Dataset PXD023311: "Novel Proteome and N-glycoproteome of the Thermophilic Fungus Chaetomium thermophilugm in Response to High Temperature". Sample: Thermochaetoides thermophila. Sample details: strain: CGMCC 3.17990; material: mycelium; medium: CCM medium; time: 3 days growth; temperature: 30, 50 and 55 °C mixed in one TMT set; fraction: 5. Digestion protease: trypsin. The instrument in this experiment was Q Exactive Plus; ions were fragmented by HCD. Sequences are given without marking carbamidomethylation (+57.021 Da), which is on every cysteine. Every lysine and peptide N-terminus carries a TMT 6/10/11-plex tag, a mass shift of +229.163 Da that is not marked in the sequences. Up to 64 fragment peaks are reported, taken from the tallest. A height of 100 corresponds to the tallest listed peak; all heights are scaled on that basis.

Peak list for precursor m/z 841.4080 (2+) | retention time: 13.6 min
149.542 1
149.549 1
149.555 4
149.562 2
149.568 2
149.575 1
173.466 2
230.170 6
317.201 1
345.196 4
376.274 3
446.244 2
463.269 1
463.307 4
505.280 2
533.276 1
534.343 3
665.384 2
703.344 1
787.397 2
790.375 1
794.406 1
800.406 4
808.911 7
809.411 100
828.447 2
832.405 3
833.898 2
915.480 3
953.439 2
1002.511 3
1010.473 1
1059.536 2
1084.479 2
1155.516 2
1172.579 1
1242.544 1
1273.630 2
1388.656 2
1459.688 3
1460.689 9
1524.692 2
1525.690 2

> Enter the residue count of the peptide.
Number of residues: 11.

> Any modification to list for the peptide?
Yes, the following: oxidation on M4.

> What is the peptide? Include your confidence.
* DTSM[+15.9949]SSYMASK: secure, 99%

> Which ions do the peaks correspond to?
intact tag at 230.170 | a1 at 317.201 | b1 at 345.196 | y1 at 376.274 | b2 at 446.244 | y2 at 463.307 | a3 at 505.280 | b3 at 533.276 | y3 at 534.343 | y4 at 665.384 | b5-CH4SO at 703.344 | b6-CH4SO at 790.375 | precursor-CH4SO(2+) at 809.411 | y5 at 828.447 | precursor-H2O(2+) at 832.405 | y6 at 915.480 | b7-CH4SO at 953.439 | y7 at 1002.511 | b8-CH4SO at 1084.479 | b9-CH4SO at 1155.516 | y9-CH4SO at 1172.579 | b10-CH4SO at 1242.544 | y10-CH4SO at 1273.630